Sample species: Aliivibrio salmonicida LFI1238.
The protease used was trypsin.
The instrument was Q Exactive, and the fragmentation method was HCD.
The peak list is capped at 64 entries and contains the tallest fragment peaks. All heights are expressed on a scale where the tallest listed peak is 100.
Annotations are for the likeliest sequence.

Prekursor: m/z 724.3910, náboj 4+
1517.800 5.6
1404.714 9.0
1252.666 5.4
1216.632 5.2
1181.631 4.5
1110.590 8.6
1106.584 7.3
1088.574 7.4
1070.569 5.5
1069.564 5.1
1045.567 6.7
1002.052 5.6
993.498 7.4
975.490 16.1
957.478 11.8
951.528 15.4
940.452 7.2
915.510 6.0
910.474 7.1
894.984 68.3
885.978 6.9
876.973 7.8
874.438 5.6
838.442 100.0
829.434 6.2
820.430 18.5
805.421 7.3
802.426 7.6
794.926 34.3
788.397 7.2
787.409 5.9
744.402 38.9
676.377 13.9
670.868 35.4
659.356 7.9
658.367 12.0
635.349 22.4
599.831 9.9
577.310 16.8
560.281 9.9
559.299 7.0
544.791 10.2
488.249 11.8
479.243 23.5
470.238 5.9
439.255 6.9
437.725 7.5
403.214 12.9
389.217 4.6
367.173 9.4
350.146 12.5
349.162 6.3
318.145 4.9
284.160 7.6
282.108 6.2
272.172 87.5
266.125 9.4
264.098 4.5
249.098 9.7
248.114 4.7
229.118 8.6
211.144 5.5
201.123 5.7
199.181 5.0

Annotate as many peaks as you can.
  272.17 y2
  599.83 y10^2
  635.35 y11^2
  670.87 y12^2
  744.40 y13^2
  794.93 y14^2
  838.44 y15^2
  559.30 y15^3
  894.98 y16^2
  951.53 y17^2
  1002.05 y18^2
  1045.57 y19^2
  266.13 b2
  367.17 b3
  577.31 b5
  676.38 b6
  805.42 b7
  403.21 b7^2
  993.50 b9
  1106.58 b10
  910.47 y7-NH3
  1110.59 y9-NH3
  1181.63 y10-NH3
  1252.67 y11-NH3
  829.43 y15-H2O^2
  885.98 y16-H2O^2
  248.11 b2-H2O
  249.10 b2-NH3
  349.16 b3-H2O
  350.15 b3-NH3
  560.28 b5-NH3
  658.37 b6-H2O
  659.36 b6-NH3
  787.41 b7-H2O
  788.40 b7-NH3
  874.44 b8-H2O
  437.73 b8-H2O^2
  975.49 b9-H2O
  488.25 b9-H2O^2
  1088.57 b10-H2O
  544.79 b10-H2O^2
  201.12 internal LS
  211.14 internal PL
  229.12 internal VE
  439.26 internal PLVE

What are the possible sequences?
{"QHTPLVESTLLSTFAAATVEQLREPR": "very high, 99%"}

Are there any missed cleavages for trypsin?
1 found, after R23.